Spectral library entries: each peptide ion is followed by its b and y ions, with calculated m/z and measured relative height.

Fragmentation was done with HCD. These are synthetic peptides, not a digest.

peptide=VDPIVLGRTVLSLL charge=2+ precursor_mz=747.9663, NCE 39
132.102; 203 "y1" | 215.103; 247 "b2" | 245.186; 396 "y2" | 312.155; 434 "b3" | 425.239; 349 "b4" |
524.308; 134 "b5" | 801.519; 56 "y7" | 850.515; 51 "b8" | 858.541; 816 "y8" | 951.562; 105 "b9" |
971.625; 844 "y9" | 1050.631; 84 "b10" | 1070.693; 1000 "y10" | 1163.715; 81 "b11" | 1183.777; 209 "y11" |
1250.747; 94 "b12" | 1280.830; 214 "y12"

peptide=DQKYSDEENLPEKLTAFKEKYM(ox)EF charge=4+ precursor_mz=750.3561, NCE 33
166.086; 698 "y1" | 244.093; 1000 "b2" | 268.129; 49 "b4++" | 295.129; 111 "y2" | 369.159; 38 "b6++" |
372.188; 151 "b3" | 433.680; 78 "b7++" | 442.164; 192 "y3" | 495.734; 114 "y7++" | 498.201; 138 "b8++" |
535.251; 348 "b4" | 555.223; 111 "b9++" | 592.967; 336 "y14+++" | 604.786; 27 "y9++" | 605.228; 127 "y4" |
611.765; 77 "b10++" | 622.283; 93 "b5" | 630.662; 28 "y15+++" | 655.310; 37 "y10++" | 711.852; 68 "y11++" |
733.323; 181 "y5" | 737.310; 163 "b6" | 775.900; 163 "y12++" | 822.058; 29 "y20+++" | 840.421; 113 "y13++" |
845.402; 50 "b14++" | 862.365; 228 "y6" | 866.353; 269 "b7" | 876.412; 48 "y21+++" | 888.948; 850 "y14++" |
919.111; 55 "y22+++" | 945.490; 63 "y15++" | 990.460; 143 "y7" | 995.395; 176 "b8" | 1002.511; 59 "y16++" |
1067.032; 33 "y17++" | 1109.438; 229 "b9" | 1137.529; 102 "y8" | 1208.566; 61 "y9" | 1232.583; 41 "y20++" |
1309.613; 62 "y10"

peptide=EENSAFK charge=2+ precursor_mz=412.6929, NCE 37
147.113; 1000 "y1" | 294.181; 998 "y2" | 365.218; 243 "y3" | 452.250; 268 "y4" | 566.293; 230 "y5" |
695.336; 31 "y6"

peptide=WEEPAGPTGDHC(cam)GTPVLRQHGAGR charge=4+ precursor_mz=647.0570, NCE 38
175.119; 250 "y1" | 232.140; 41 "y2" | 316.129; 373 "b2" | 360.199; 74 "y4" | 445.172; 94 "b3" |
497.258; 47 "y5" | 515.932; 66 "y14+++" | 545.815; 315 "y10++" | 554.274; 57 "y15+++" | 573.281; 87 "y16+++" |
606.964; 141 "y17+++" | 624.850; 424 "y12++" | 639.315; 437 "y18+++" | 658.322; 778 "y19+++" | 682.001; 286 "y20+++" |
704.865; 547 "y13++" | 714.352; 410 "y21+++" | 773.394; 1000 "y14++" | 830.908; 128 "y15++" | 859.419; 359 "y16++" |
909.942; 256 "y17++" | 958.469; 196 "y18++" | 986.980; 309 "y19++" | 1022.498; 285 "y20++" | 1071.025; 56 "y21++"

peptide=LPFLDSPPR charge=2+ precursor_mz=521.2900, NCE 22
211.144; 133 "b2" | 358.213; 131 "b3" | 369.224; 78 "y3" | 416.222; 128 "y7++" | 456.257; 169 "y4" |
464.748; 1000 "y8++" | 471.297; 71 "b4" | 571.283; 234 "y5" | 586.324; 95 "b5" | 673.356; 24 "b6" |
684.367; 161 "y6" | 831.436; 271 "y7" | 928.489; 52 "y8"

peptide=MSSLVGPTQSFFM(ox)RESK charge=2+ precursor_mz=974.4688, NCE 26
147.113; 38 "y1" | 234.145; 296 "y2" | 306.112; 82 "b3" | 419.196; 418 "b4" | 518.264; 284 "b5" |
519.289; 212 "y4" | 575.286; 68 "b6" | 687.330; 266 "y11++" | 715.840; 1000 "y12++" | 765.375; 451 "y13++" |
813.392; 97 "y6" | 821.917; 234 "y14++" | 865.433; 290 "y15++" | 901.445; 80 "b9" | 908.949; 159 "y16++" |
960.461; 87 "y7" | 1047.493; 102 "y8" | 1373.652; 408 "y11" | 1430.673; 952 "y12" | 1529.742; 95 "y13"

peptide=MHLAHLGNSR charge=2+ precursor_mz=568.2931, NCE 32
175.119; 67 "y1" | 269.107; 1000 "b2" | 342.183; 59 "y6++" | 377.701; 46 "y7++" | 382.191; 498 "b3" |
433.215; 238 "y4" | 434.243; 100 "y8++" | 453.228; 107 "b4" | 502.773; 373 "y9++" | 546.299; 199 "y5" |
590.287; 36 "b5" | 683.358; 464 "y6" | 703.371; 58 "b6" | 754.395; 799 "y7" | 867.480; 936 "y8" |
1004.538; 59 "y9"

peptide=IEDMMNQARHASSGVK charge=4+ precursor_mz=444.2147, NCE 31
147.113; 266 "y1" | 243.134; 150 "b2" | 246.181; 43 "y2" | 303.203; 43 "y3" | 343.185; 13 "y7++" |
358.161; 76 "b3" | 390.235; 83 "y4" | 421.236; 48 "y8++" | 429.219; 61 "y12+++" | 456.754; 184 "y9++" |
472.899; 75 "y13+++" | 477.267; 118 "y5" | 511.242; 100 "y14+++" | 520.783; 179 "y10++" | 543.249; 13 "b15+++" |
577.805; 783 "y11++" | 643.325; 1000 "y12++" | 685.363; 53 "y7" | 708.845; 294 "y13++" | 766.359; 152 "y14++"

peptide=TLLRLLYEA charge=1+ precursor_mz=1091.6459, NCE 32
215.139; 429 "b2" | 328.223; 213 "b3" | 382.161; 68 "y3" | 484.324; 744 "b4" | 597.408; 131 "b5" |
608.329; 32 "y5" | 710.492; 221 "b6" | 764.430; 160 "y6" | 873.556; 232 "b7" | 877.514; 104 "y7" |
990.598; 88 "y8" | 1002.598; 1000 "b8"

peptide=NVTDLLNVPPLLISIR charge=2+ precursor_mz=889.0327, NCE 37
175.119; 220 "y1" | 214.119; 191 "b2" | 288.203; 31 "y2" | 315.166; 51 "b3" | 375.235; 35 "y3" |
430.193; 112 "b4" | 454.800; 26 "y8++" | 543.277; 63 "b5" | 601.403; 26 "y5" | 656.361; 30 "b6" |
811.540; 69 "y7" | 908.593; 1000 "y8" | 1007.661; 148 "y9" | 1121.704; 290 "y10" | 1234.788; 171 "y11" |
1347.872; 40 "y12" | 1462.899; 33 "y13"

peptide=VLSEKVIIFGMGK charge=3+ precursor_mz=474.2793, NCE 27
147.113; 54 "y1" | 204.134; 114 "y2" | 213.160; 239 "b2" | 270.136; 53 "y5++" | 335.175; 45 "y3" |
392.196; 235 "y4" | 496.802; 181 "y9++" | 539.265; 492 "y5" | 557.329; 120 "b5" | 561.323; 115 "y10++" |
604.839; 1000 "y11++" | 652.349; 339 "y6" | 656.398; 165 "b6" | 661.381; 444 "y12++" | 765.433; 311 "y7" |
769.482; 226 "b7" | 864.501; 220 "y8" | 882.566; 57 "b8" | 992.596; 37 "y9"

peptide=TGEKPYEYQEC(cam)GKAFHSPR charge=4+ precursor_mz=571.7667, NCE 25
159.076; 153 "b2" | 175.119; 45 "y1" | 248.635; 74 "y4++" | 272.172; 58 "y2" | 288.119; 85 "b3" |
353.843; 70 "y9+++" | 359.204; 157 "y3" | 396.857; 43 "y10+++" | 403.190; 174 "b7++" | 416.214; 38 "b4" |
439.544; 126 "y11+++" | 450.246; 135 "y8++" | 484.722; 176 "b8++" | 493.898; 255 "y12+++" | 496.263; 93 "y4" |
524.233; 47 "b13+++" | 530.261; 531 "y9++" | 548.751; 170 "b9++" | 594.783; 1000 "y10++" | 613.272; 51 "b10++" |
623.618; 144 "y15+++" | 643.331; 50 "y5" | 658.812; 521 "y11++" | 666.316; 85 "y16+++" | 676.330; 191 "b6" |
703.983; 56 "b18+++" | 709.330; 140 "y17+++" | 714.368; 92 "y6" | 728.337; 348 "y18+++" | 740.344; 299 "y12++" |
804.865; 52 "y13++" | 805.373; 538 "b7" | 934.923; 68 "y15++" | 968.436; 107 "b8"

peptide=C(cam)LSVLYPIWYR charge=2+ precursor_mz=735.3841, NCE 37
175.119; 206 "y1" | 274.122; 455 "b2" | 338.182; 84 "y2" | 361.154; 427 "b3" | 367.703; 13 "y5++" |
460.222; 22 "b4" | 524.262; 97 "y3" | 637.346; 38 "y4" | 734.398; 848 "y5" | 897.462; 767 "y6" |
1010.546; 766 "y7" | 1109.614; 297 "y8" | 1196.646; 1000 "y9" | 1309.730; 36 "y10"